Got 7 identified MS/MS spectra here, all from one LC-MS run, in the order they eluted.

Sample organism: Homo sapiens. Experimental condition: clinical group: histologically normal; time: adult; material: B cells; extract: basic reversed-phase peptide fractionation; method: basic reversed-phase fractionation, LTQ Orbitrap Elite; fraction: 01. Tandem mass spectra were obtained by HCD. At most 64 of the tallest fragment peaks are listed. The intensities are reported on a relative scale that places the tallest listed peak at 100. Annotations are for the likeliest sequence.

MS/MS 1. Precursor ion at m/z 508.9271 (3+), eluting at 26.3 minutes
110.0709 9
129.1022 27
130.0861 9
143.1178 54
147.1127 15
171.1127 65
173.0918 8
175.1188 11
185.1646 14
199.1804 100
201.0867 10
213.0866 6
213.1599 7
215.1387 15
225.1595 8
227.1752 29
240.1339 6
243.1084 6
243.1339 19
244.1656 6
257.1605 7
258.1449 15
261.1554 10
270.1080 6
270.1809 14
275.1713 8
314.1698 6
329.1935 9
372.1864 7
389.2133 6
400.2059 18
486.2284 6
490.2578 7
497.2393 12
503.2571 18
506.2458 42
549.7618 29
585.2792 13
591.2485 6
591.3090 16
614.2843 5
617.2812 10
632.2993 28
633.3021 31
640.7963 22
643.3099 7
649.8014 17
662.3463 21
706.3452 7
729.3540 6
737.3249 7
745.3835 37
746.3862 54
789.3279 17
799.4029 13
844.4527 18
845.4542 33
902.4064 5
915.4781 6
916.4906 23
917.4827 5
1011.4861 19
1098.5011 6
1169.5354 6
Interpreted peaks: 147.1127 y1, 275.1713 y2, 490.2578 y4, 591.3090 y5, 662.3463 y6, 799.4029 y7, 400.2059 y7 2+, 1011.4861 y9, 506.2458 y9 2+, 549.7618 y10 2+, 585.2792 y11 2+, 649.8014 y12 2+, 706.3452 y13 2+, 227.1752 b2, 129.1022 y1-H2O, 130.0861 y1-NH3, 257.1605 y2-H2O, 258.1449 y2-NH3, 497.2393 y9-H2O 2+, 640.7963 y12-H2O 2+, 199.1804 a2, 173.0918 AT internal, 201.0867 EA internal, 213.0866 PD internal, 215.1387 LE-CO internal, 243.1339 LE internal, 314.1698 LEA internal, 110.0709 Imm-H
Proposed peptides:
#1 LLEASPDHATSQQK | 99%
Theoretical neutral mass: 1523.7580 Da
Explained intensity: 48%
Protein: WD repeat- and FYVE domain-containing protein 4 (WDFY4, Q6ZS81)
Residues: 1901-1914
Measured neutral mass: 1523.759 Da

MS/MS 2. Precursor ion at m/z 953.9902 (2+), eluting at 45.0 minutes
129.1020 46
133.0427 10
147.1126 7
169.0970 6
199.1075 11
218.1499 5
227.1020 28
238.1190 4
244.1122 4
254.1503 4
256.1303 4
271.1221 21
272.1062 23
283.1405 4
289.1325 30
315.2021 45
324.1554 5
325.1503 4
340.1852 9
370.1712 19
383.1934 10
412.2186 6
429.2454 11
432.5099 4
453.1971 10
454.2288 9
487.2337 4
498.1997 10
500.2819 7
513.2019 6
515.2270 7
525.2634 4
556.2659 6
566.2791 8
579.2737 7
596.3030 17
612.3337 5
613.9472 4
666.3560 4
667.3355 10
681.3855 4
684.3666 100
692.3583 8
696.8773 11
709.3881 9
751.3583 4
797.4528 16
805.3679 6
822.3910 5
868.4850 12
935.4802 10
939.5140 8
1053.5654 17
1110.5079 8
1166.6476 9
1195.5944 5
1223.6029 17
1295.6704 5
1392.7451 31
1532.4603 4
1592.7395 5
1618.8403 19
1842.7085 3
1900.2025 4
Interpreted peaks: 147.1126 y1, 218.1499 y2, 315.2021 y3, 429.2454 y4, 500.2819 y5, 684.3666 y7, 797.4528 y8, 868.4850 y9, 1053.5654 y11, 1166.6476 y12, 1392.7451 y14, 696.8773 y14 2+, 1618.8403 y16, 289.1325 b2, 515.2270 b4, 1223.6029 b11, 129.1020 y1-H2O, 412.2186 y4-NH3, 666.3560 y7-H2O, 667.3355 y7-NH3, 271.1221 b2-H2O, 272.1062 b2-NH3, 498.1997 b4-NH3, 133.0427 a1, 487.2337 a4, 169.0970 PA internal, 199.1075 PE-CO internal, 227.1020 PE internal, 238.1190 PSA-H2O internal, 256.1303 PSA internal, 283.1405 ANP internal, 324.1554 PEP internal, 340.1852 PEL internal, 370.1712 PSAN internal, 453.1971 PEPE internal, 454.2288 PELN internal, 525.2634 PELNA internal, 566.2791 PEPEL internal, 596.3030 PELNAA internal
Proposed peptides:
#1 C(cam)KPEPELNAAIPSANPAK | 99%
Theoretical neutral mass: 1905.9618 Da
Explained intensity: 82%
Protein: Programmed cell death 6-interacting protein (PDCD6IP, Q8WUM4)
Residues: 524-541
Measured neutral mass: 1905.966 Da

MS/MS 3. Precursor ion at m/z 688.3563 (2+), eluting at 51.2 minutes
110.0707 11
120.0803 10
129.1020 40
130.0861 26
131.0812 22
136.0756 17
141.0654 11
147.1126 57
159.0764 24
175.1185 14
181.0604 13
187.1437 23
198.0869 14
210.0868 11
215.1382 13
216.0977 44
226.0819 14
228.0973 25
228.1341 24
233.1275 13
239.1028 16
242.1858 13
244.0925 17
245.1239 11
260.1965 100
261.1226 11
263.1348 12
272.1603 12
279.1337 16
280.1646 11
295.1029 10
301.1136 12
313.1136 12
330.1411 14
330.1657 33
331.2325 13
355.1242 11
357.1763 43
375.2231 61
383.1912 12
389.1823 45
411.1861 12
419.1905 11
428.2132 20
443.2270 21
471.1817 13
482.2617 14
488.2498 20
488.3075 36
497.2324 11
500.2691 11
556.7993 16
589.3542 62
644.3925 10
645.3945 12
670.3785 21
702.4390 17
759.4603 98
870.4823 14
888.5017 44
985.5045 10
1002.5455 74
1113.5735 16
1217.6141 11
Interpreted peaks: 147.1126 y1, 260.1965 y2, 375.2231 y3, 488.3075 y4, 589.3542 y5, 702.4390 y6, 759.4603 y7, 888.5017 y8, 1002.5455 y9, 159.0764 b2, 129.1020 y1-H2O, 130.0861 y1-NH3, 242.1858 y2-H2O, 1113.5735 y10-NH3, 556.7993 y10-H2O 2+, 141.0654 b2-H2O, 228.0973 b3-H2O, 471.1817 b5-NH3, 131.0812 a2, 187.1437 LT-CO internal, 198.0869 SQ-H2O internal, 215.1382 LT internal, 216.0977 SQ internal, 226.0819 NE-H2O internal, 244.0925 NE internal, 272.1603 GLT internal, 301.1136 NEG internal, 330.1411 SQN internal, 330.1657 TID internal
Proposed peptides:
#1 ASSQNEGLTIDLK | 99%
Theoretical neutral mass: 1374.6991 Da
Explained intensity: 64%
Protein: Non-POU domain-containing octamer-binding protein (NONO, Q15233)
Residues: 48-60
Measured neutral mass: 1374.698 Da

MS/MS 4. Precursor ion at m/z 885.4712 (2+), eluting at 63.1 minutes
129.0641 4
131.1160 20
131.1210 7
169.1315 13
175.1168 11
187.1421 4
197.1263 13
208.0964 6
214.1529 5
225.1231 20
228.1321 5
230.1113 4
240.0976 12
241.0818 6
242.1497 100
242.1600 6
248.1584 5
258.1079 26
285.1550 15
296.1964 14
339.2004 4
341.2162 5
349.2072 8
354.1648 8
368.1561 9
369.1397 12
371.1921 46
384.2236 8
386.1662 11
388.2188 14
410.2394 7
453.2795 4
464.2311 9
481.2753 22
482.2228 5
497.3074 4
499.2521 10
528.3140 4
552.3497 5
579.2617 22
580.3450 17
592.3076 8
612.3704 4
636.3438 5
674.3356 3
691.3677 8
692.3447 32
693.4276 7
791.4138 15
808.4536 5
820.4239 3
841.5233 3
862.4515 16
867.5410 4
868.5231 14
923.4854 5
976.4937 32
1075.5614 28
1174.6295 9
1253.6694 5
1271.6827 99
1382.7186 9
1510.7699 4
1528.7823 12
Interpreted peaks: 248.1584 y2, 349.2072 y3, 464.2311 y4, 579.2617 y5, 692.3447 y6, 791.4138 y7, 862.4515 y8, 976.4937 y9, 1075.5614 y10, 1174.6295 y11, 1271.6827 y12, 636.3438 y12 2+, 1528.7823 y14, 242.1497 b2, 371.1921 b3, 499.2521 b4, 674.3356 y6-H2O, 1253.6694 y12-H2O, 1382.7186 y13-NH3, 691.3677 y13-H2O 2+, 1510.7699 y14-H2O, 225.1231 b2-NH3, 354.1648 b3-NH3, 482.2228 b4-NH3, 214.1529 a2, 169.1315 PV-CO internal, 197.1263 PV internal, 230.1113 QE-CO internal, 240.0976 QE-H2O internal, 258.1079 QE internal, 285.1550 VNA internal, 296.1964 PVV internal, 368.1561 QEQ-H2O internal, 384.2236 VVNA internal, 386.1662 QEQ internal, 410.2394 PVVN internal, 481.2753 PVVNA internal, 580.3450 PVVNAV internal
Proposed peptides:
#1 LQEQPVVNAVIDDTTK | 99%
Theoretical neutral mass: 1768.9207 Da
Explained intensity: 80%
Protein: Dihydrolipoyllysine-residue succinyltransferase component of 2-oxoglutarate dehydrogenase complex, mitochondrial (DLST, P36957)
Residues: 292-307
Measured neutral mass: 1768.928 Da

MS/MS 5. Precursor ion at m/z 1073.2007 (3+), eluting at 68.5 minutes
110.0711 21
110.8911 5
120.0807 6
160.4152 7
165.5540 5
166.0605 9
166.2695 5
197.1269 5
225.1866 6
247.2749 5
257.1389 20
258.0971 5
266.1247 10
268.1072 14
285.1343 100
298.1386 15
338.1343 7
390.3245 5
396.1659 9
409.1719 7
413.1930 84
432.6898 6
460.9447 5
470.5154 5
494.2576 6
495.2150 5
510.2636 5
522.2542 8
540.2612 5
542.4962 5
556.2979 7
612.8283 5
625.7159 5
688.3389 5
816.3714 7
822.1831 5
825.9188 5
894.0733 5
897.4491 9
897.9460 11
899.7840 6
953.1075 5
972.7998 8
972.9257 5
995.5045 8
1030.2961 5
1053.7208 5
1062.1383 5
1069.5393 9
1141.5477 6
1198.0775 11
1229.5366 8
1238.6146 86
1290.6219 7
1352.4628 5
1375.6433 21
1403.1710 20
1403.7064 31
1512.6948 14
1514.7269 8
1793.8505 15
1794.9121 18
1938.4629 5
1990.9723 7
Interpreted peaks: 510.2636 y4, 1141.5477 y9, 1238.6146 y10, 1375.6433 y11, 688.3389 y11 2+, 1512.6948 y12, 897.4491 y15 2+, 995.5045 y17 2+, 1198.0775 y20 2+, 1403.1710 y24 2+, 285.1343 b2, 413.1930 b3, 396.1659 b3-NH3, 257.1389 a2, 197.1269 PV internal, 266.1247 HQ internal, 298.1386 PEA internal, 540.2612 PEAIE internal, 556.2979 PALHH internal, 110.0711 Imm-H, 120.0807 Imm-F, 897.9460 y15 2+ isotope
Proposed peptides:
#1 FHQPEAIEEFPVPALHHPVFQQESFTR | 90%
Theoretical neutral mass: 3216.5781 Da
Explained intensity: 61%
Protein: Methylated-DNA--protein-cysteine methyltransferase (MGMT, P16455)
Residues: 70-96
Measured neutral mass: 3216.580 Da

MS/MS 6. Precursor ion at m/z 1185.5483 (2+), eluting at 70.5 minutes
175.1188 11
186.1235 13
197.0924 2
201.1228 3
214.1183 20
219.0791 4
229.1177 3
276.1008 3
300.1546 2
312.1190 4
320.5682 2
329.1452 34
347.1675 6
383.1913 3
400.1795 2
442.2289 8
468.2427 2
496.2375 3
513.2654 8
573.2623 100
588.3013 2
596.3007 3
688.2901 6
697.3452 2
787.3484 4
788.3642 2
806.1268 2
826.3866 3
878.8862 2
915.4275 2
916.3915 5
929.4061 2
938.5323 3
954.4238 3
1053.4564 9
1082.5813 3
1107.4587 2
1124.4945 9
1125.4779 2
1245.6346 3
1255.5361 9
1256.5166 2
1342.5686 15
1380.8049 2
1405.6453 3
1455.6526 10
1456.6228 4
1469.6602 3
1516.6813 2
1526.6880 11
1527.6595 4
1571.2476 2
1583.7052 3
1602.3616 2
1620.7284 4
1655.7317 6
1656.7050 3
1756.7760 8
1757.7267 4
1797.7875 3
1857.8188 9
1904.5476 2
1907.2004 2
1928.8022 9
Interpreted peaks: 175.1188 y1, 347.1675 y3, 573.2623 y5, 688.2901 y6, 916.3915 y8, 1053.4564 y9, 1124.4945 y10, 1255.5361 y11, 1342.5686 y12, 1455.6526 y13, 1526.6880 y14, 1655.7317 y15, 1756.7760 y16, 878.8862 y16 2+, 1857.8188 y17, 214.1183 b2, 329.1452 b3, 442.2289 b4, 513.2654 b5, 1107.4587 y10-NH3, 197.0924 b2-NH3, 312.1190 b3-NH3, 496.2375 b5-NH3, 596.3007 b6-H2O, 697.3452 b7-H2O, 826.3866 b8-H2O, 186.1235 a2, 201.1228 LS internal, 219.0791 SM internal, 229.1177 DI internal, 300.1546 DIA internal
Proposed peptides:
#1 NVDIATTEALSMAHEVDPEGDR | 99%
Theoretical neutral mass: 2369.0805 Da
Explained intensity: 78%
Protein: Interferon-induced GTP-binding protein Mx2 (MX2, P20592)
Residues: 267-288
Measured neutral mass: 2369.082 Da

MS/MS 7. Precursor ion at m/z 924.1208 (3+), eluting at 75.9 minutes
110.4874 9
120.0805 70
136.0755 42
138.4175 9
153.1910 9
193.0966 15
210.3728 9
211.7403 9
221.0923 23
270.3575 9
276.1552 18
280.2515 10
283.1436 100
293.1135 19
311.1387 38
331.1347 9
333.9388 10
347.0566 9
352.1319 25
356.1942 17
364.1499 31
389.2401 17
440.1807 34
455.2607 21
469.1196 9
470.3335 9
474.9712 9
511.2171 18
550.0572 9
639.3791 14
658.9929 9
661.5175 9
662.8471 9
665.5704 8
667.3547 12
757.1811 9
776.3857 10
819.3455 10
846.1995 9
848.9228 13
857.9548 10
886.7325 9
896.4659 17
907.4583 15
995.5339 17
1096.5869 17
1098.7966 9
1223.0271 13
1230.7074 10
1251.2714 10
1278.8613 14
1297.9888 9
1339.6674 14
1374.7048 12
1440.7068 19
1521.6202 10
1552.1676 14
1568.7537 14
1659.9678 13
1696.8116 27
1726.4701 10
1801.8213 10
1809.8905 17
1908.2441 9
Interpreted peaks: 276.1552 y2, 389.2401 y3, 639.3791 y5, 896.4659 y7, 995.5339 y8, 1096.5869 y9, 1339.6674 y11, 1440.7068 y12, 1568.7537 y13, 1696.8116 y15, 848.9228 y15 2+, 1809.8905 y16, 311.1387 b2, 440.1807 b3, 511.2171 b4, 776.3857 y13-NH3 2+, 283.1436 a2, 193.0966 GY-CO internal, 221.0923 GY internal, 293.1135 YE internal, 352.1319 GYM internal, 364.1499 YEA internal, 120.0805 Imm-F, 136.0755 Imm-Y
Proposed peptides:
#1 FYEAVGYMIGAQTDQTVQEHLIEK | 99%
Theoretical neutral mass: 2769.3320 Da
Explained intensity: 60%
Protein: Exportin-1 (XPO1, O14980)
Residues: 633-656
Measured neutral mass: 2769.341 Da